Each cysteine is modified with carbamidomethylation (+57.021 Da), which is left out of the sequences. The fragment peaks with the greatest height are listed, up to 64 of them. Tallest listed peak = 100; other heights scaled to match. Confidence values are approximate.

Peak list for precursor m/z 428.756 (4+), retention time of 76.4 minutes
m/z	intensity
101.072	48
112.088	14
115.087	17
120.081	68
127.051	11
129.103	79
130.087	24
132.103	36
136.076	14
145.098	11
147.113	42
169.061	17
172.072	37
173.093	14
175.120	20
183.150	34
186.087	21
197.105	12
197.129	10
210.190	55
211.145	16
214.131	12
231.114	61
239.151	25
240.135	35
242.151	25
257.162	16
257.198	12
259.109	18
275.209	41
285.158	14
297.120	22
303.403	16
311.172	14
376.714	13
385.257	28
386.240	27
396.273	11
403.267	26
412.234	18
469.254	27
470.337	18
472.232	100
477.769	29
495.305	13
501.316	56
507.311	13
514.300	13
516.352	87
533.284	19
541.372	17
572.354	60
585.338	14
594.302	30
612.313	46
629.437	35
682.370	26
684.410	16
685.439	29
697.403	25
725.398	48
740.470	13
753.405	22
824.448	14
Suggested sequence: QFGRPLAANQLIQKK, 0.90
PTMs: none; Calculated monoisotopic mass: 1710.9893 Da; Explained intensity: 45%; From protein: glutaryl-CoA dehydrogenase (ETF) (152078_at, Q9VMC6); Residues: 304-318; Measured neutral mass: 1710.995 Da; Order taken from the database: Q1-L6, A7-Q10
Identified fragments: y1 (147.11) | y2 (275.21) | y3 (403.27) | y4 (516.35) | y5 (629.44) | y9^2 (507.31) | y1-H2O (129.10) | y1-NH3 (130.09) | y2-H2O (257.20) | y3-H2O (385.26) | y3-NH3 (386.24) | y6-NH3 (740.47) | b2-NH3 (259.11) | b4-NH3 (472.23) | b6-NH3 (682.37) | b7-NH3 (753.41) | b7-H2O^2 (376.71) | b8-NH3 (824.45) | b8-H2O^2 (412.23) | b9-H2O^2 (469.25) | b10-H2O^2 (533.28) | a1 (101.07) | imm. R-NH3 (112.09) | imm. F (120.08)

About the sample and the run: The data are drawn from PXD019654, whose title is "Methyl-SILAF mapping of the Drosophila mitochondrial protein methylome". The analysed material came from Drosophila melanogaster. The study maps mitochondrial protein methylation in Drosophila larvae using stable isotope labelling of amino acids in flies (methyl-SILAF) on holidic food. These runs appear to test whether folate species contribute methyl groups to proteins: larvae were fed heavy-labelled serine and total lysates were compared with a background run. Protein cleavage by trypsin. Precursors were fragmented using HCD.